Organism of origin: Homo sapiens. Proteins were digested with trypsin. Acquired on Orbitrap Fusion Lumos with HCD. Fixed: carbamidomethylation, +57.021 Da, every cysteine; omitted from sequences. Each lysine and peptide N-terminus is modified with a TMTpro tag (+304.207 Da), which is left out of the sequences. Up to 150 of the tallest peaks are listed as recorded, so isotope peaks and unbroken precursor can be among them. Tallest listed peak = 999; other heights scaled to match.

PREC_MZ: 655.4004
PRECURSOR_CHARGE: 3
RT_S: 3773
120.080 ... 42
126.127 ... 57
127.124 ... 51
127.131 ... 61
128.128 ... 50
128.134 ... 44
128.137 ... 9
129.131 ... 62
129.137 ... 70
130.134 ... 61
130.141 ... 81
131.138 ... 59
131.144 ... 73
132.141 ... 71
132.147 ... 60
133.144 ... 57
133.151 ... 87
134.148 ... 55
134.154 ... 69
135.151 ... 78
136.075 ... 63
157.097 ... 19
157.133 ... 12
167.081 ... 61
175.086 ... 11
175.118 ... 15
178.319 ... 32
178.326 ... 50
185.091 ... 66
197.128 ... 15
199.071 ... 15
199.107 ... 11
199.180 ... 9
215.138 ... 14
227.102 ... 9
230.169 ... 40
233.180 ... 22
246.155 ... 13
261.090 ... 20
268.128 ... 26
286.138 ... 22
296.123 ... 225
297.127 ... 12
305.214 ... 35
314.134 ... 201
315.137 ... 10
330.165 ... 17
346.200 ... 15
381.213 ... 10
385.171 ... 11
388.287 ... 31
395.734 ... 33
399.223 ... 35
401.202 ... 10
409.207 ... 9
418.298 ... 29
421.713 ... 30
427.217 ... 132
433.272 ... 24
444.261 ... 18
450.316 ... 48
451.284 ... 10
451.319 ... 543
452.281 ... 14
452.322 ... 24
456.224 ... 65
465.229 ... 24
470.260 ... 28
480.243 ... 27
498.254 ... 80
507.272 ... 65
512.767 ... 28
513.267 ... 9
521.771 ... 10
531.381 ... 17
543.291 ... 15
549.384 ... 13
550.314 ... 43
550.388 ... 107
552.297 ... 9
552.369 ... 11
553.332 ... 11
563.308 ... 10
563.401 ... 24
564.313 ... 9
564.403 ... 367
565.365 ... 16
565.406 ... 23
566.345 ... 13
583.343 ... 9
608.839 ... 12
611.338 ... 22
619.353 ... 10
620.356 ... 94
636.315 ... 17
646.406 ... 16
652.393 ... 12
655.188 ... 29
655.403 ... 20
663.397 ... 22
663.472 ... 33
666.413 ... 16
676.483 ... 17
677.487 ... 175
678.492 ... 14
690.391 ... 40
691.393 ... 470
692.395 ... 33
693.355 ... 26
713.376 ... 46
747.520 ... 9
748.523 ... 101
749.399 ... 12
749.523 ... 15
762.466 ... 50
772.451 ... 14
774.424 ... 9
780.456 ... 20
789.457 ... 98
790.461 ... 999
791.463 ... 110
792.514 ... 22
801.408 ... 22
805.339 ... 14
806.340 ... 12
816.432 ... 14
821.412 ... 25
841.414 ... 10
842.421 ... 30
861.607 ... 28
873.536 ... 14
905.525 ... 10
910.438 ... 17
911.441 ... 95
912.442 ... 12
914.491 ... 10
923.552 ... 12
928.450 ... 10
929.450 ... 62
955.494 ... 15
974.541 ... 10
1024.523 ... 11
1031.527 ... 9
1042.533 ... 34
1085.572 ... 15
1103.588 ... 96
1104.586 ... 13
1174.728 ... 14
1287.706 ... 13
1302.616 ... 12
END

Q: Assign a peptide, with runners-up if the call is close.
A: SDLAVPSELALLK
Confidence: very strong

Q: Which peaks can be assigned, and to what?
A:
126.127  tag reporter
127.124  tag reporter
127.131  tag reporter
128.128  tag reporter
128.134  tag reporter
128.137  tag reporter
129.131  tag reporter
129.137  tag reporter
130.134  tag reporter
130.141  tag reporter
131.138  tag reporter
131.144  tag reporter
132.141  tag reporter
132.147  tag reporter
133.144  tag reporter
133.151  tag reporter
134.148  tag reporter
134.154  tag reporter
135.151  tag reporter
157.097  PS-CO internal
167.081  PS-H2O internal
185.091  PS internal
197.128  VP internal
296.123  PSE-H2O internal
297.127  PSE-H2O internal isotope
305.214  cleaved tag
314.134  PSE internal
315.137  PSE internal isotope
330.165  SEL internal
399.223  DLAV internal
401.202  SELA internal
427.217  PSEL internal
451.319  y1+
452.322  y1+ isotope
498.254  PSELA internal
507.272  b2+
564.403  y2+
565.406  y2+ isotope
611.338  PSELAL internal
620.356  b3+
655.403  prec+++
663.397  a4+
677.487  y3+
678.492  y3+ isotope
691.393  b4+
692.395  b4+ isotope
748.523  y4+
749.523  y4+ isotope
762.466  a5+
772.451  b5-H2O+
790.461  b5+
791.463  b5+ isotope
861.607  y5+
974.541  b7+
1085.572  b8-H2O+
1103.588  b8+
1104.586  b8+ isotope
1174.728  y8+
1287.706  b10+

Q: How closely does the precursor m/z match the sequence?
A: Theory gives m/z 655.4023; the error is then -2.9 ppm.

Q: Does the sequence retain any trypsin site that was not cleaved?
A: It has none.

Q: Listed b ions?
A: b2, b3, b4, b5, b7, b8 and b10.